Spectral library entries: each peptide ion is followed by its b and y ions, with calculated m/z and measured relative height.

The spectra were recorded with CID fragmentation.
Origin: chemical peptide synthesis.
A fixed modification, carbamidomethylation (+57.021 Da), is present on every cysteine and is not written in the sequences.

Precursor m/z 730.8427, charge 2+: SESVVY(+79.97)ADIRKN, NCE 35
-----
1328.625:3 b11+,
1244.604:10 y10+,
1200.530:25 b10+,
1157.571:7 y9+,
1058.503:78 y8+,
1044.429:7 b9+,
959.435:100 y7+,
931.344:28 b8+,
816.318:5 b7+,
745.280:7 b6+,
716.405:44 y6+,
687.327:12 y11++,
664.816:21 b11++,
645.368:30 y5+,
622.805:81 y10++,
579.289:28 y9++,
530.341:59 y4+,
529.755:31 y8++,
502.251:15 b5+,
480.221:7 y7++,
417.257:18 y3+,
403.182:10 b4+,
304.114:10 b3+,
261.156:4 y2+,
217.082:6 b2+
-----

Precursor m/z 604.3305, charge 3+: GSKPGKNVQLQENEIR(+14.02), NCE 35
-----
1043.548:1 y8+,
915.489:6 y7+,
896.495:2 b9+,
833.965:1 y14++,
811.928:2 b15++,
802.405:9 y6+,
769.918:100 y13++,
768.436:2 b8+,
755.386:9 b14++,
721.392:3 y12++,
692.881:1 y11++,
690.865:2 b13++,
674.347:8 y5+,
633.844:2 b12++,
571.812:4 y9++,
569.322:4 b11++,
555.325:1 b6+,
545.304:6 y4+,
522.278:1 y8++,
505.293:3 b10++,
448.751:2 b9++,
431.261:2 y3+,
302.219:7 y2+,
273.156:1 b3+,
189.135:1 y1+
-----

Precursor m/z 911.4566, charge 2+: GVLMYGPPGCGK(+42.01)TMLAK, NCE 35
-----
1675.800:13 b16+,
1604.763:7 b15+,
1552.732:3 y14+,
1491.679:5 b14+,
1421.692:23 y13+,
1360.639:3 b13+,
1259.591:23 b12+,
1258.628:85 y12+,
1201.607:100 y11+,
1104.554:11 y10+,
1089.486:2 b11+,
1032.464:8 b10+,
1007.501:5 y9+,
950.480:4 y8+,
882.946:7 y16++,
872.433:3 b9+,
838.404:2 b16++,
833.412:11 y15++,
815.412:2 b8+,
802.885:2 b15++,
790.449:14 y7+,
776.870:25 y14++,
746.343:38 b14++,
733.428:2 y6+,
718.359:6 b7+,
711.349:19 y13++,
680.823:1 b13++,
630.299:16 b12++,
621.307:18 b6+,
601.307:40 y11++,
564.285:13 b5+,
563.322:6 y5+,
552.781:2 y10++,
462.274:4 y4+,
401.222:6 b4+,
331.234:3 y3+,
270.181:1 b3+
-----

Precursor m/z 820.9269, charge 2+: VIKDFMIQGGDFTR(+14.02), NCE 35
-----
1452.719:7 b13+,
1428.694:8 y12+,
1351.672:2 b12+,
1300.599:46 y11+,
1204.603:17 b11+,
1185.572:39 y10+,
1089.576:3 b10+,
1038.504:32 y9+,
1032.555:6 b9+,
975.533:26 b8+,
907.463:48 y8+,
847.475:27 b7+,
794.379:56 y7+,
771.393:11 y13++,
734.391:27 b6+,
726.863:6 b13++,
714.851:100 y12++,
676.339:7 b12++,
666.321:55 y6+,
650.803:4 y11++,
609.299:15 y5+,
603.350:7 b5+,
593.290:3 y10++,
552.278:3 y4+,
545.292:3 b10++,
519.755:2 y9++,
516.781:1 b9++,
488.270:2 b8++,
456.282:13 b4+,
437.251:15 y3+,
424.241:2 b7++,
341.255:2 b3+,
290.182:5 y2+
-----

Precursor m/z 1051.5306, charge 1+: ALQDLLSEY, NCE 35
-----
870.457:100 b8+,
741.414:21 b7+,
739.351:44 y6+,
654.382:36 b6+,
624.324:8 y5+,
541.298:13 b5+,
511.240:12 y4+,
428.214:4 b4+,
398.156:4 y3+
-----

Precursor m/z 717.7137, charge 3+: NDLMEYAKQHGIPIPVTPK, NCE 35
-----
1400.663:2 b12+,
1186.694:1 y11+,
1093.498:1 b9+,
1058.636:4 y10+,
1003.014:2 b18++,
965.440:3 b8+,
961.532:27 y17++,
954.488:8 b17++,
921.577:7 y9+,
904.990:2 y16++,
903.964:1 b16++,
864.555:3 y8+,
805.903:3 b14++,
774.948:1 y14++,
751.471:100 y7+,
749.361:13 b13++,
700.835:26 b12++,
693.417:7 y13++,
657.898:2 y12++,
654.419:3 y6+,
644.293:4 b11++,
615.782:4 b10++,
603.244:2 b5+,
593.851:4 y11++,
547.253:1 b9++,
541.334:13 y5+,
529.821:4 y10++,
461.292:3 y9++,
376.239:5 y7++,
345.213:2 y3+,
343.161:2 b3+,
244.166:4 y2+
-----

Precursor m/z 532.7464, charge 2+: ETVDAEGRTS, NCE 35
-----
858.395:9 b8+,
834.395:14 y8+,
735.327:35 y7+,
645.273:4 b6+,
620.300:23 y6+,
549.263:42 y5+,
516.230:8 b5+,
480.225:18 b9++,
445.193:8 b4+,
420.220:100 y4+,
417.701:14 y8++,
368.167:3 y7++,
363.199:5 y3+,
231.098:3 b2+,
207.098:8 y2+
-----

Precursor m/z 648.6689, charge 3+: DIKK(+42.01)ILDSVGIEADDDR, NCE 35
-----
1224.720:5 b11+,
1111.636:19 b10+,
1054.614:21 b9+,
989.453:2 y9+,
955.546:8 b8+,
890.385:99 y8+,
885.444:4 b16++,
868.514:9 b7+,
858.444:4 y15++,
833.364:16 y7+,
827.930:5 b15++,
794.397:2 y14++,
770.417:10 b14++,
753.487:12 b6+,
720.279:100 y6+,
712.903:57 b13++,
709.344:1 y13++,
677.385:78 b12++,
640.403:15 b5+,
612.864:69 b11++,
596.260:4 y11++,
591.237:84 y5+,
556.322:44 b10++,
538.746:5 y10++,
527.811:46 b9++,
527.319:3 b4+,
520.200:53 y4+,
495.230:4 y9++,
478.277:7 b8++,
445.696:13 y8++,
434.761:3 b7++,
417.185:11 y7++,
405.173:9 y3+,
377.247:2 b6++,
360.643:4 y6++,
357.213:1 b3+,
290.146:6 y2+,
229.118:3 b2+
-----